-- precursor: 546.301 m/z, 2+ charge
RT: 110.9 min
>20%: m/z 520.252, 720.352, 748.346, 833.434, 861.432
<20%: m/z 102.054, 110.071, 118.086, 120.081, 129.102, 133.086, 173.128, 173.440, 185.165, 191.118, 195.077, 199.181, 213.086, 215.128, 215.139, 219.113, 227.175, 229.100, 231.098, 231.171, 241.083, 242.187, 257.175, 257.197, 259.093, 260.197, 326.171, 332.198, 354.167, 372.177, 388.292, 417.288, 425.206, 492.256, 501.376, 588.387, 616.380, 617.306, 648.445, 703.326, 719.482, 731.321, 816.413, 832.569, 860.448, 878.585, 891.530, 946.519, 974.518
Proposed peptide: RESFPMILV
Estimated confidence: 99%
PTMs: none | Calculated mass: 1090.5845 Da | Backbone bonds with an ion: 5 of 8 | Protein match: Ras-related protein M-Ras (MRAS, O14807) | Protein positions: 116-124 | Protein's organism: Homo sapiens | Observed mass: 1090.587 Da | Stretches of unproven order: R1-F4
Matched peaks:
118.086	y1
231.171	y2
520.252	b4
617.306	b5
748.346	b6
861.432	b7
974.518	b8
731.321	b6-NH3
492.256	a4
720.352	a6
833.434	a7
946.519	a8
199.181	int. IL-CO
227.175	int. IL
229.100	int. PM
102.054	Imm-E
120.081	Imm-F
Further peaks fit a co-eluting peptide: EEIAFLKKL/2 at m/z 545.83, with b2 259.093, y2 260.197, b3 372.177, y3 388.292, y4 501.376, y5 648.445, y6 719.482, y7 832.569

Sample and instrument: The biological source of the sample is Homo sapiens. No protease step here; the peptides were measured undigested. What were the spectra measured on? Orbitrap Fusion.